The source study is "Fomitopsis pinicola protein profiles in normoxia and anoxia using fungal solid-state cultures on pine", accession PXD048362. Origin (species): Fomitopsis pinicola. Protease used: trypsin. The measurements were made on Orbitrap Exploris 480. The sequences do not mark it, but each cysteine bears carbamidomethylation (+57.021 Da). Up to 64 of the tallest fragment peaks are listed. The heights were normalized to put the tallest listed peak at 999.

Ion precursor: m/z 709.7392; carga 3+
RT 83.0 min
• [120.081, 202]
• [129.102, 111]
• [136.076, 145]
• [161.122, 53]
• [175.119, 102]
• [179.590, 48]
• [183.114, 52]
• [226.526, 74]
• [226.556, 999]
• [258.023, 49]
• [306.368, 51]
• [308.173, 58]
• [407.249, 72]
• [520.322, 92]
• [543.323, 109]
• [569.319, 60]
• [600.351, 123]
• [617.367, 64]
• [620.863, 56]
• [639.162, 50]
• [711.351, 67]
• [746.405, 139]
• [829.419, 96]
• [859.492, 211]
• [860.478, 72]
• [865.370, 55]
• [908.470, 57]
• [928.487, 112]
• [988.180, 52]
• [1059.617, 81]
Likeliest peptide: KLLQNKDVESILEELSIR, fairly high
Calculated monoisotopic mass: 2126.1947 Da; Mass error: +0.5 ppm; Cleavages seen: 5 of 17; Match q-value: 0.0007; Protein: phosphatidylserine decarboxylase (FOMPIDRAFT_140862, S8F1Y4); Residues: 62-79; Precursor neutral mass: 2126.196 Da
Peaks accounted for:
mz,ion
175.119,y1
569.319,b10-H2O++
617.367,y5
746.405,y6
859.492,y7
1059.617,y9